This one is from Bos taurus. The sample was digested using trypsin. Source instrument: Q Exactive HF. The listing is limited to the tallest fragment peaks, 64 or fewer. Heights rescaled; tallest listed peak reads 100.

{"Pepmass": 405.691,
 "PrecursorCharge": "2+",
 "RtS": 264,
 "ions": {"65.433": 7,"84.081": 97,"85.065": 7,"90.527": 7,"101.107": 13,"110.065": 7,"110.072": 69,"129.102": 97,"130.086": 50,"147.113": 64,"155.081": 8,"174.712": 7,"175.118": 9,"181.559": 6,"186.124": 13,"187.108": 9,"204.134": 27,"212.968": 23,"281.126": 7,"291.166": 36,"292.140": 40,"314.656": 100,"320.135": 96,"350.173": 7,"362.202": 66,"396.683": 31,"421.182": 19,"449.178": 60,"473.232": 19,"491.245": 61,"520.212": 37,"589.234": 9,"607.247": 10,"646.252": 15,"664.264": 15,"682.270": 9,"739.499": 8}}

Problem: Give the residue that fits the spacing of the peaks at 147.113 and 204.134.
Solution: The separation is 57.021, consistent with glycine (G) at residue mass 57.021.

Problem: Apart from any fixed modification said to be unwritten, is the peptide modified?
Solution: Yes - cyclisation to pyroglutamate on the N-terminus.

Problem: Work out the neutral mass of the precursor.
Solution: 809.367 Da, found by subtracting 1.00728 from the m/z and multiplying the difference by 2.

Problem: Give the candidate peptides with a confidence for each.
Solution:
1) (pyro)-QAHEASGK - firm

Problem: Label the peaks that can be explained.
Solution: 84.081: K-NH3 immonium | 101.107: K immonium | 110.072: H immonium | 129.102: y1-H2O | 130.086: y1-NH3 | 147.113: y1 | 155.081: a2 | 186.124: y2-H2O | 187.108: y2-NH3 | 204.134: y2 | 291.166: y3 | 292.140: a3 | 314.656: y6 2+ | 320.135: b3 | 350.173: y7 2+ | 362.202: y4 | 396.683: precursor-H2O 2+ | 421.182: a4 | 449.178: b4 | 473.232: y5-H2O | 491.245: y5 | 520.212: b5 | 589.234: b6-H2O | 607.247: b6 | 646.252: b7-H2O | 664.264: b7